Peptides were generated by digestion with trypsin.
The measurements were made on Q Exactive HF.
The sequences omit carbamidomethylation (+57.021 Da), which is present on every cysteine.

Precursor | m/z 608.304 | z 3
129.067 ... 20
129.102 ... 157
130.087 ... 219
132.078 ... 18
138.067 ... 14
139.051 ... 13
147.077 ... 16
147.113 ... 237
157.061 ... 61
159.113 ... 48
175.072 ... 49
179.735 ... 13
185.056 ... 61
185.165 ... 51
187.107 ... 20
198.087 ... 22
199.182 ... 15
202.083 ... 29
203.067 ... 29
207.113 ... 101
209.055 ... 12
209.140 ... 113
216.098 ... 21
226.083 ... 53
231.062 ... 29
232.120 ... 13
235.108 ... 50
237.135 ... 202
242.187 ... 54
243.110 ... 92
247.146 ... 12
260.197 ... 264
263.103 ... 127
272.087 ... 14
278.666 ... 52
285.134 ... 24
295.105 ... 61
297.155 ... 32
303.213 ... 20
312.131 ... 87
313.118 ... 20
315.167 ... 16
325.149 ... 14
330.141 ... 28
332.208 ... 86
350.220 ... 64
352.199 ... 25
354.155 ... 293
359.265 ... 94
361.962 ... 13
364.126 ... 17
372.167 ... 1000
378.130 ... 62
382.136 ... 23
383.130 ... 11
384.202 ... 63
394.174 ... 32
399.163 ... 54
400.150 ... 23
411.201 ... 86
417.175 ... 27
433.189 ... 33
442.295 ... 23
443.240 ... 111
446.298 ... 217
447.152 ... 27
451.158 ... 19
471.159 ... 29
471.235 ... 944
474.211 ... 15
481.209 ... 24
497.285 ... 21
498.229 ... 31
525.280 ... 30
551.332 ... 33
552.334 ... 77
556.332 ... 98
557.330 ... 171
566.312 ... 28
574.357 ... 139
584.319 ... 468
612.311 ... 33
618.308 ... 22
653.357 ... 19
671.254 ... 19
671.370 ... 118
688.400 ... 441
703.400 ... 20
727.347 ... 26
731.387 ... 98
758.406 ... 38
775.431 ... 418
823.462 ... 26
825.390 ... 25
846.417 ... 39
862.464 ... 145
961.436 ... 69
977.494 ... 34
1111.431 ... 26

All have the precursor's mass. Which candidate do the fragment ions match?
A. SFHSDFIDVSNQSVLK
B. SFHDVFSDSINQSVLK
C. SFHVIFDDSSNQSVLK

(C)
Matched ions (b and y): 9 for A, 8 for B and 16 for C.

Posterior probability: 0.99
Peak labels: 129.102 is y1-H2O, 130.087 is y1-NH3, 147.077 is int SS-CO, 147.113 is y1, 157.061 is int SS-H2O, 159.113 is int SV-CO, 175.072 is int SS, 185.056 is int DS-H2O, 187.107 is int SV, 198.087 is int QS-H2O, 202.083 is int SN, 203.067 is int DS, 207.113 is a2, 209.140 is int HV-CO, 216.098 is int QS, 231.062 is int DD, 235.108 is b2, 237.135 is int HV, 242.187 is y2-H2O, 243.110 is int NQ, 260.197 is y2, 263.103 is int FD, 285.134 is int FH, 297.155 is int QSV-H2O, 312.131 is int SNQ-H2O, 315.167 is int QSV, 330.141 is int SNQ, 350.220 is int HVI, 354.155 is b3-H2O, 359.265 is y3, 372.167 is b3, 378.130 is int FDD, 384.202 is int FHV, 417.175 is int SSNQ, 443.240 is a4, 446.298 is y4, 471.235 is b4, 497.285 is int FHVI, 557.330 is y5-NH3, 566.312 is b5-H2O, 574.357 is y5, 584.319 is b5, 671.370 is y6-NH3, 688.400 is y6, 731.387 is b6, 758.406 is y7-NH3, 775.431 is y7, 846.417 is b7, 862.464 is y8, 961.436 is b8, 977.494 is y9